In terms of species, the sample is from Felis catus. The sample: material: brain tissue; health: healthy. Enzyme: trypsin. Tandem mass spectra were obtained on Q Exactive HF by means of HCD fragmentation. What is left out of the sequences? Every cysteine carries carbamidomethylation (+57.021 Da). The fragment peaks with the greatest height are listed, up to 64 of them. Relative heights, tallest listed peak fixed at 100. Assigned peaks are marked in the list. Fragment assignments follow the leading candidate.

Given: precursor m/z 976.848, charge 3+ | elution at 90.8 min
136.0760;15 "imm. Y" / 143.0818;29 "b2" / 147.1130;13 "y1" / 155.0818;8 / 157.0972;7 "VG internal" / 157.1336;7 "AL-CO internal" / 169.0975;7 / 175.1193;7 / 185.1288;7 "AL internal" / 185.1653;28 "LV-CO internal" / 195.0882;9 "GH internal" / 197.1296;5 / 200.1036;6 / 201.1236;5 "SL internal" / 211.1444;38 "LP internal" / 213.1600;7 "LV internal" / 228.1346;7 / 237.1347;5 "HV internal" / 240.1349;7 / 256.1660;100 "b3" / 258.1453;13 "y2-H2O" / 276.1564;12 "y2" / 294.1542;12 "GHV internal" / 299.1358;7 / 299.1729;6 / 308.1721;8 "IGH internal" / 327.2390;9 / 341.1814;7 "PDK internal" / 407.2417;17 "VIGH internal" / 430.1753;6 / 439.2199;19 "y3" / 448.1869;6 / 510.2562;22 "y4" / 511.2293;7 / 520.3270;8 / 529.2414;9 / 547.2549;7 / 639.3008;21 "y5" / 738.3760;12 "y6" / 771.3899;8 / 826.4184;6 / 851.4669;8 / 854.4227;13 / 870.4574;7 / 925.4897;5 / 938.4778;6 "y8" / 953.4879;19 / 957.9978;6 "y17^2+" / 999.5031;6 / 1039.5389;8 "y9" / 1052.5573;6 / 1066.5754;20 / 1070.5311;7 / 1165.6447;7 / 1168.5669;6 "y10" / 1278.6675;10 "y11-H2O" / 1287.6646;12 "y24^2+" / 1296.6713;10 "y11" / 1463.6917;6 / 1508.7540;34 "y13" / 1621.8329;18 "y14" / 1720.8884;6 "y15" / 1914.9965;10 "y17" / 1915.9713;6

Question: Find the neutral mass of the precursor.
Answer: Multiplying (m/z − 1.00728) by 3 gives a neutral mass of 2927.522 Da.

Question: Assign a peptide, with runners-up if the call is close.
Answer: AALVGGTTMVIGHVLPDKETSLVEAYEK (prob. 0.99)

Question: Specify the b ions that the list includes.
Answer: b2 and b3.

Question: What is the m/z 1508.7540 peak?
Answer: The peak at m/z 1508.7540 is assigned to y13, which represents the last 13 residues (PDKETSLVEAYEK), charge 1+.

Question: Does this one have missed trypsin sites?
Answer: Yes, 1; the enzyme did not cut after K18.